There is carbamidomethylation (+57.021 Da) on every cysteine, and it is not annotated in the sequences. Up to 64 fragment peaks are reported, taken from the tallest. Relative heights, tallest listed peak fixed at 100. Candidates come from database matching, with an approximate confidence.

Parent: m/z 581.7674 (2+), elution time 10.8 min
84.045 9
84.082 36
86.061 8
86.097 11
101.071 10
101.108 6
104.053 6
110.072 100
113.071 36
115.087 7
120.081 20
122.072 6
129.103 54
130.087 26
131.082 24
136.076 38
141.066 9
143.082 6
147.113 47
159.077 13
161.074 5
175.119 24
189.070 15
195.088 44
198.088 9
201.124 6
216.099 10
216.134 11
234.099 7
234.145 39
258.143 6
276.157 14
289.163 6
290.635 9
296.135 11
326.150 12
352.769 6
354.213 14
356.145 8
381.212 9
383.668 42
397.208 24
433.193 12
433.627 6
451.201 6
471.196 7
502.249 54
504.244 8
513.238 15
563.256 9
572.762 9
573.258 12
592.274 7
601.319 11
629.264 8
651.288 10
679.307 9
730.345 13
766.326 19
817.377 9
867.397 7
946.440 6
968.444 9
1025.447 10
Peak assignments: 147.113 is y1 +K; 234.145 is y2 +S; 397.208 is y3 +Y; 730.345 is y6 +FAD; 867.397 is y7 +H; 968.444 is y8 +T; 513.238 is y9++ +G; 195.088 is b2 +HG; 296.135 is b3 +T; 433.193 is b4 +H; 290.635 is b5++ +F; 326.150 is b6++ +A; 766.326 is b7 +D; 383.668 is b7++; 129.103 is y1-H2O; 130.087 is y1-NH3; 216.134 is y2-H2O; 572.762 is precursor-H2O++; 573.258 is precursor-NH3++; 131.082 is int(GT-CO); 141.066 is int(GT-H2O); 159.077 is int(GT); 471.196 is int(HFAD); 84.082 is Imm-K-NH3; 101.108 is Imm-K; 110.072 is Imm-H; 120.081 is Imm-F; 136.076 is Imm-Y
Putative peptide: HGTHFADYSK
P(correct): 0.99
Measured neutral mass: 1161.520 Da

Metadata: Proteins were cut into peptides with trypsin. Fragmentation | HCD.